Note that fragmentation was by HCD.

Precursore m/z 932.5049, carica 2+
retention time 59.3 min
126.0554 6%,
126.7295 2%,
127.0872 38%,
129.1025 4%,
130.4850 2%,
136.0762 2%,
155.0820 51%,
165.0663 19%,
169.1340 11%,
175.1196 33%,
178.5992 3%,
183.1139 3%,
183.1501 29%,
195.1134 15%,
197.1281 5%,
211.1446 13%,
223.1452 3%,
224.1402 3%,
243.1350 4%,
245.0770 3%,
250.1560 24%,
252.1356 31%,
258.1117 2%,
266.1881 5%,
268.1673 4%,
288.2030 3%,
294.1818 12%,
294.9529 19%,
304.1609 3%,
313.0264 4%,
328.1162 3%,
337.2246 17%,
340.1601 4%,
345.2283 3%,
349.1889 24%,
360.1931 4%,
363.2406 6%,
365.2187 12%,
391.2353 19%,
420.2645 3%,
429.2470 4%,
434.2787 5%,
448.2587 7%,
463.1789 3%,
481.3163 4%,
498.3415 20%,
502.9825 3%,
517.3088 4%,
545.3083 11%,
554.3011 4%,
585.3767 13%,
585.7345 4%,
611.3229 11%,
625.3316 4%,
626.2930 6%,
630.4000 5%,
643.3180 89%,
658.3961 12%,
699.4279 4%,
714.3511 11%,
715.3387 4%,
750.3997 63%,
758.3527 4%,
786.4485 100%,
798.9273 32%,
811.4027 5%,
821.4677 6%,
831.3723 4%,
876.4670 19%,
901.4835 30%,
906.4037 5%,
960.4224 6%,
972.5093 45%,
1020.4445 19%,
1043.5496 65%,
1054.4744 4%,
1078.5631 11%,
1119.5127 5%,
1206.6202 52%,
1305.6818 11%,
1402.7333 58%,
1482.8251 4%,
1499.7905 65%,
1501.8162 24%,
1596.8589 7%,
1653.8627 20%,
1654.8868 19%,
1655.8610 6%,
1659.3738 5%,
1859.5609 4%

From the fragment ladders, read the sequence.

Precursor: m/z 932.5049; charge: 2+; neutral mass: 1862.995 Da.

The y ladder begins at 19.018 (water plus a proton) and is read from the C-terminus:
y1 175.1196: +156.1018 = R
y2 288.2030: +113.0834 = L/I
y4 498.3415: +210.1385 = a gap consistent with L/I + P
y5 585.3767: +87.0352 = S
y6 699.4279: +114.0512 = N
y7 786.4485: +87.0206 = S
y8 901.4835: +115.0350 = D
y9 972.5093: +71.0258 = A
y10 1043.5496: +71.0403 = A
y11 1206.6202: +163.0706 = Y
y12 1305.6818: +99.0616 = V
y13 1402.7333: +97.0515 = P
y14 1499.7905: +97.0572 = P
y15 1596.8589: +97.0684 = P
y16 1653.8627: +57.0038 = G
Last y ion to whole peptide (MH+): 210.14 = a gap consistent with L/I + P

b series, N-terminal residue first, counted from a proton (1.007):
b2 211.1446: +210.1373 = a gap consistent with L/I + P
b3 268.1673: +57.0227 = G
b4 365.2187: +97.0514 = P
b? 658.3961: +293.1774 = a gap consistent with H + R
b? 821.4677: +163.0716 = Y
b? 1078.5631: +257.0954 = a gap consistent with C(+57.02) + P, or E + Q

These steps get as far as [210.1373 Da]GPPPVYAADSNS[210.1385 Da]LR, leaving the gaps open. L is written for L/I.

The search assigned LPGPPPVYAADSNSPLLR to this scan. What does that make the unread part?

LP accounts for the 210.1373 gap (calc. 210.137).
PL accounts for the 210.1385 gap (calc. 210.137).
Calculated mass 1862.989 Da; observed 1862.995 Da.

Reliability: 99%
Peak identities: 127.0872 PG-CO internal | 136.0762 immonium Y | 155.0820 PG internal | 169.1340 PV-CO internal | 175.1196 y1 | 183.1501 a2 | 195.1134 PP internal | 197.1281 PV internal | 211.1446 b2 | 250.1560 b3-H2O | 252.1356 PGP internal | 258.1117 AAD internal | 268.1673 b3 | 288.2030 y2 | 294.1818 PPV internal | 337.2246 a4 | 349.1889 PGPP internal | 360.1931 PVY internal | 365.2187 b4 | 391.2353 PPPV internal | 481.3163 y4-NH3 | 498.3415 y4 | 545.3083 PGPPPV internal | 554.3011 PPPVY internal | 585.3767 y5 | 630.4000 a7 | 658.3961 b7 | 699.4279 y6 | 750.3997 y14^2+ | 786.4485 y7 | 798.9273 y15^2+ | 821.4677 b8 | 901.4835 y8 | 972.5093 y9 | 1043.5496 y10 | 1078.5631 b11 | 1206.6202 y11 | 1305.6818 y12 | 1402.7333 y13 | 1499.7905 y14 | 1596.8589 y15 | 1653.8627 y16